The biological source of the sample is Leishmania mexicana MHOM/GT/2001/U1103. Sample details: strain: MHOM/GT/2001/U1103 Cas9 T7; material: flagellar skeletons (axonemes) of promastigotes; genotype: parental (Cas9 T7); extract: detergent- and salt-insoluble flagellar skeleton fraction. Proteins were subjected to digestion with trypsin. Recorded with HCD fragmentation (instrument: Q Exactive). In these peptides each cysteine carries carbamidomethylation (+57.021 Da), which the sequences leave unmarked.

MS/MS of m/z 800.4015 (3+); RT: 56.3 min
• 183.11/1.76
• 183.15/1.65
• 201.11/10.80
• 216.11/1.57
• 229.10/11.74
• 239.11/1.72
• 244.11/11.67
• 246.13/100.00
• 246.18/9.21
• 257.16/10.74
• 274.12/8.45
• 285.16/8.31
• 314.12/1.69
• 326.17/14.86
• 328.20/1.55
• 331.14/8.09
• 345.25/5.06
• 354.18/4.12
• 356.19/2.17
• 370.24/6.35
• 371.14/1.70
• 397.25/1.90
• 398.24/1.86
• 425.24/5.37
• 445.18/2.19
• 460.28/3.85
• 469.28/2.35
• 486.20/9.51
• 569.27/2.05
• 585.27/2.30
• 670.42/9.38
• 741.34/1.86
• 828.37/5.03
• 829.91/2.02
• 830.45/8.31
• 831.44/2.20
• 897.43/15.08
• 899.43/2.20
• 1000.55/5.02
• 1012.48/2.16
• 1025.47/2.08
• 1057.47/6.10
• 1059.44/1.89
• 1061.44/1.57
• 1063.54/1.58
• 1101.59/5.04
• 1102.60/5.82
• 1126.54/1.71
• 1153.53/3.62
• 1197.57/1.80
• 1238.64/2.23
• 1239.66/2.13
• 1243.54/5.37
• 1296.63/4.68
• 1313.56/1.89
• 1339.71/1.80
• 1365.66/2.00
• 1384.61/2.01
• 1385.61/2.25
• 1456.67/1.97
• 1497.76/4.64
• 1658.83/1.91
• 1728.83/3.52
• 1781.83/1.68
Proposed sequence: CIGGGILACGTTHTAVCPLDVVK
Estimated confidence: 99%
Mods: only the fixed ones
Monoisotopic mass: 2398.1807 Da
Cleavages seen: 14 of 22
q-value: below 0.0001
Protein: Mitochondrial phosphate transporter (LMXM_34_4430, E9B6X2)
Residues: 27-49
Order not shown by the fragments: C1-I2, A8-C9, G10-T11, A15-V16, P18-L19, V22-K23
Interpreted peaks: 239.11 int(TH); 246.13 a2+; 246.18 y2+; 274.12 b2+; 285.16 int(IGGG); 326.17 int(PLD); 331.14 b3+; 345.25 y3+; 425.24 int(PLDV); 445.18 b5+; 460.28 y4+; 486.20 int(CPLD); 670.42 y6+; 830.45 y7+; 1000.55 y9+; 1063.54 y21++; 1101.59 y10+; 1102.60 y10+ iso1; 1238.64 y11+; 1339.71 y12+; 1497.76 y14+; 1728.83 y16+